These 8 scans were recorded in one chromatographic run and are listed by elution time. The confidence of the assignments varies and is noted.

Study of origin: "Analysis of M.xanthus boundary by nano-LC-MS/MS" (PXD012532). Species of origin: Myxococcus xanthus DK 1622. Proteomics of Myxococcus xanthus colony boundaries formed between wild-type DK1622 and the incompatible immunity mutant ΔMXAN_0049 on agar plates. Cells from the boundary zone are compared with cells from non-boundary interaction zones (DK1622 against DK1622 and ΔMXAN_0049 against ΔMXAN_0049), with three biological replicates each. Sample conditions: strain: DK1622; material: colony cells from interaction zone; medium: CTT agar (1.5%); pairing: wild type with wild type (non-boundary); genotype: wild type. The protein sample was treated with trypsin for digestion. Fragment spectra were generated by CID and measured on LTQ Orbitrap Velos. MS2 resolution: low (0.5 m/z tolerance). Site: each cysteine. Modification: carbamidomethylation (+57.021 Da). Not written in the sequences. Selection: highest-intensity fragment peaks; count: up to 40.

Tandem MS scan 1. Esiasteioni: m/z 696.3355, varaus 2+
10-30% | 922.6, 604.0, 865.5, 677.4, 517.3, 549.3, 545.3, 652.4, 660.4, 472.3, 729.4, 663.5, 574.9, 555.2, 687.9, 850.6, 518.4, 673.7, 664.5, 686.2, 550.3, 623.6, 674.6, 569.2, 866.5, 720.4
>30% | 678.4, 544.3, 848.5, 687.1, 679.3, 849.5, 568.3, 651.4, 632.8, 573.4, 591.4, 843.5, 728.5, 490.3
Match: GAPVSHPSDPWNK
Probability: 0.90
Theoretical neutral mass: 1390.6630 Da; Intensity explained: 25%; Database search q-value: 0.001
Annotation: y4 (544.3), y4 13C (545.3), b6 (549.3), p-H2O++ (687.1), y7 (843.5), b9 (848.5)

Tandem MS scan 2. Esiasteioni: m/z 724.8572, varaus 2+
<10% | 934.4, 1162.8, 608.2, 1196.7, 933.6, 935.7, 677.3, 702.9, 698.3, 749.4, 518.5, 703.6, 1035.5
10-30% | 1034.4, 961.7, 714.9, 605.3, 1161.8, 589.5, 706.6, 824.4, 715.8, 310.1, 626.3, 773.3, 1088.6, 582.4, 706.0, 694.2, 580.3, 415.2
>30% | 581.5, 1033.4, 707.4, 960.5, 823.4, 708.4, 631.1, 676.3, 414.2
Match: TSTAQHFASLTER
Probability: 0.99
Theoretical neutral mass: 1447.7056 Da; Intensity explained: 36%; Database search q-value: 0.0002
Annotation: y4 (518.5), y10++ (580.3), y5 (605.3), b6-H2O (608.2), b6 (626.3), y11++ (631.1), y6 (676.3), y6 13C (677.3), b7 (773.3), y7 (823.4), y7 13C (824.4), y8 (960.5), y8 13C (961.7), y9 (1088.6)

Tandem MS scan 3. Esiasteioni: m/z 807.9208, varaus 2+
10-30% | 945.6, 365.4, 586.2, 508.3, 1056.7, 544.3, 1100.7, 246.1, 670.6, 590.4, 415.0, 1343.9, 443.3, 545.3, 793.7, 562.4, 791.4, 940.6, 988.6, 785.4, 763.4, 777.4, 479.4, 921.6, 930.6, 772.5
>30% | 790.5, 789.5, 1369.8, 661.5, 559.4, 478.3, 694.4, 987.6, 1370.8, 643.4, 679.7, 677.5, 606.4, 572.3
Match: AADGTVLGHVGEVHPR
Probability: 0.99
Theoretical neutral mass: 1613.8274 Da; Intensity explained: 27%; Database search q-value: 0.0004
Annotation: y4 (508.3), y13-H2O++ (670.6), y6-NH3 (677.5), y13++ (679.7), y6 (694.4), y15++ (772.5), y7 (793.7), b10 (921.6), y8 (930.6), y9 (987.6), y9 13C (988.6), y10 (1100.7), b14 (1343.9)

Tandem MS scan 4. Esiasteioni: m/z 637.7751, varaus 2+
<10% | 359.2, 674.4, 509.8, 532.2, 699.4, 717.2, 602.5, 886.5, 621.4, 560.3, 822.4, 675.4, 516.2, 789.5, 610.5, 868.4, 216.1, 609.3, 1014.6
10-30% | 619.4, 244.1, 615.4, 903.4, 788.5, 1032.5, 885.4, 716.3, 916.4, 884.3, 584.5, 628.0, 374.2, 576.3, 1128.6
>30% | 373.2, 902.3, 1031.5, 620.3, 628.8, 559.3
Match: GWDQNDWPEK
Probability: 0.99
Theoretical neutral mass: 1273.5364 Da; Intensity explained: 74%; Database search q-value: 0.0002
Annotation: a2 (216.1), b2 (244.1), b3 (359.2), y3 (373.2), y3 13C (374.2), y8++ (516.2), y4 (559.3), y4 13C (560.3), y9++ (609.3), p-H2O++ (628.8), y5 (674.4), b6 (716.3), b6 13C (717.2), y6 (788.5), y6 13C (789.5), b7-H2O (884.3), b7-NH3 (885.4), b7-NH3 13C (886.5), b7 (902.3), b7 13C (903.4), y7 (916.4), y8-NH3 (1014.6), y8 (1031.5), y8 13C (1032.5), b9 (1128.6)

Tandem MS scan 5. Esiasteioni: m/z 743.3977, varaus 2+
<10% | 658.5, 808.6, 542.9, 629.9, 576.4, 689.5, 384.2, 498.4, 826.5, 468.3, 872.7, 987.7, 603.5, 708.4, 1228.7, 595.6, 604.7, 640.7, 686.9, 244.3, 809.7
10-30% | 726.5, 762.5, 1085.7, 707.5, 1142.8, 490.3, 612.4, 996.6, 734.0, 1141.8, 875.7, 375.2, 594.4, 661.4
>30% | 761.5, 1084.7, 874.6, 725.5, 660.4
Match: LGSSGPIITGLDAER
Probability: 0.99
Theoretical neutral mass: 1484.7835 Da; Intensity explained: 86%; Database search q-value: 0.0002
Annotation: y3 (375.2), b5-H2O (384.2), y4 (490.3), y10++ (542.9), b7-H2O (594.4), b7-H2O 13C (595.6), y5 (603.5), b7 (612.4), y13++ (658.5), y6 (660.4), y6 13C (661.4), y14++ (686.9), b8-H2O (707.5), b8-H2O 13C (708.4), b8 (725.5), b8 13C (726.5), y7 (761.5), y7 13C (762.5), b9-H2O (808.6), b9-H2O 13C (809.7), b9 (826.5), y8 (874.6), y8 13C (875.7), y9 (987.7), b11 (996.6), y10 (1084.7), y10 13C (1085.7), y11 (1141.8), y12 (1228.7)

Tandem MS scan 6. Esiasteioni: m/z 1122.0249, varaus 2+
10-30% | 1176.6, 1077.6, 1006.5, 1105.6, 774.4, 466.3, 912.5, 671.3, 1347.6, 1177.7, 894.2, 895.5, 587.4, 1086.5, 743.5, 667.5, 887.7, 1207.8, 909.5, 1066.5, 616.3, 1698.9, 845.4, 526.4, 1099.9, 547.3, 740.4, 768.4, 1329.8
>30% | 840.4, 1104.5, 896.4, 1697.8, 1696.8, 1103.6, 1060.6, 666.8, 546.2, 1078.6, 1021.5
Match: YPGDSATASDAPTLPPDPDSLR
Probability: 0.60
Annotation: y5 (587.4), y8 (896.4), y11 (1207.8), b14-H2O (1329.8), b14 (1347.6)

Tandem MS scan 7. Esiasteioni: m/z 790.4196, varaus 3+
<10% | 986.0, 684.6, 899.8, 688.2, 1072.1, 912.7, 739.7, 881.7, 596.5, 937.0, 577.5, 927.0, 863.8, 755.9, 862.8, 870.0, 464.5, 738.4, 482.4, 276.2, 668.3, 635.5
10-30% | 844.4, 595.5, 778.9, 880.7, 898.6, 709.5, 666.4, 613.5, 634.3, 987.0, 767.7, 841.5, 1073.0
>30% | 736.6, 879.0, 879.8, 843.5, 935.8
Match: LLTATLATLPNPELSEADKDEK
Probability: 0.90
Theoretical neutral mass: 2368.2373 Da; Intensity explained: 53%; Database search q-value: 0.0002
Annotation: y2 (276.2), b5-H2O (482.4), b6 (613.5), y5 (634.3), b7-H2O (666.4), b13++ (668.3), b7 (684.6), y12++ (688.2), y13++ (736.6), y15++ (843.5), y16-H2O++ (870.0), y16++ (879.0), b9 (898.6), y17++ (935.8), y18++ (986.0), y20++ (1072.1)

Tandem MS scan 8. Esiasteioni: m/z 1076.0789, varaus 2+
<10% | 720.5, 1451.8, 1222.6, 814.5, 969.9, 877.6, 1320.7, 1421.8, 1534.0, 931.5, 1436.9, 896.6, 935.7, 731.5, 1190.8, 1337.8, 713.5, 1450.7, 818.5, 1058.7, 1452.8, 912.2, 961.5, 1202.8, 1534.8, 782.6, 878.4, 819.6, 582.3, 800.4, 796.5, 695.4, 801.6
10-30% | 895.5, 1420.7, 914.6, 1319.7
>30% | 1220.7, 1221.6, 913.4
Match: SGGTTTLLTVPTSGGTPSTLFR
Probability: 0.90
Theoretical neutral mass: 2150.1219 Da; Intensity explained: 71%; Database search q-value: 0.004
Annotation: b8-H2O (713.5), y6 (720.5), b8 (731.5), b9-H2O (814.5), b10-H2O (913.4), b10-H2O 13C (914.6), b10 (931.5), y9 (935.7), y12-H2O (1202.8), y12 (1220.7), y12 13C (1221.6), y13 (1319.7), y13 13C (1320.7), y14 (1420.7), y14 13C (1421.8), y15 (1534.0), y15 13C (1534.8)